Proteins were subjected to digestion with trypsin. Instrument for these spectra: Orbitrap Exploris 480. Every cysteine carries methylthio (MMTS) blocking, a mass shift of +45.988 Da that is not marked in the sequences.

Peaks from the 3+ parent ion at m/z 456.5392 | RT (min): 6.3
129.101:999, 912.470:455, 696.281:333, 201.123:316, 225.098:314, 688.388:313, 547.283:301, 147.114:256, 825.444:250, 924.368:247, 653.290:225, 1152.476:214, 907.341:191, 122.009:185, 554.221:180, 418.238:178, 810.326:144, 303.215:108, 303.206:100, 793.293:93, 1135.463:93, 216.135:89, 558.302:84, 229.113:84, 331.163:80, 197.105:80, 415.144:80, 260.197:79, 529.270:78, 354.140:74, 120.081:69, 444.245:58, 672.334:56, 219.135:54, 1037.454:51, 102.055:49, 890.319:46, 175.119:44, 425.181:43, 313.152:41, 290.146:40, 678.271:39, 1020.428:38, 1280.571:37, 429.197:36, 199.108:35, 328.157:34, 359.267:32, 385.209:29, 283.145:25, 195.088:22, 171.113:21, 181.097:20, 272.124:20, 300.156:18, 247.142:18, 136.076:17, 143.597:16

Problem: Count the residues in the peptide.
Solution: It contains 11 residues.

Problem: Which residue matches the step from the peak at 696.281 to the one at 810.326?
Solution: The gap amounts to 114.045; the matching residue is asparagine (N) at residue mass 114.043.

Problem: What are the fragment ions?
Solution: 102.055 -> imm(E) | 129.101 -> y1-H2O | 143.597 -> y2-NH3²⁺ | 147.114 -> y1 | 199.108 -> b2-NH3 | 216.135 -> b2 | 303.215 -> y2 | 313.152 -> b3-H2O | 328.157 -> b6-NH3²⁺ | 331.163 -> b3 | 418.238 -> y3 | 444.245 -> b4 | 529.270 -> y4-H2O | 547.283 -> y4 | 672.334 -> b6 | 678.271 -> y5-H2O | 696.281 -> y5 | 793.293 -> y6-NH3 | 810.326 -> y6 | 907.341 -> y7-NH3 | 924.368 -> y7 | 1020.428 -> y8-NH3 | 1037.454 -> y8 | 1135.463 -> y9-NH3 | 1152.476 -> y9 | 1280.571 -> y10

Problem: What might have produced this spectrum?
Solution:
- SKDLNNCEDRK [0.99]
Probable second peptide in the scan: SHEAEVLK (2+, m/z 456.74): 225.098 -> b2 | 260.197 -> y2 | 354.140 -> b3 | 359.267 -> y3 | 425.181 -> b4 | 554.221 -> b5 | 653.290 -> b6 | 688.388 -> y6 | 825.444 -> y7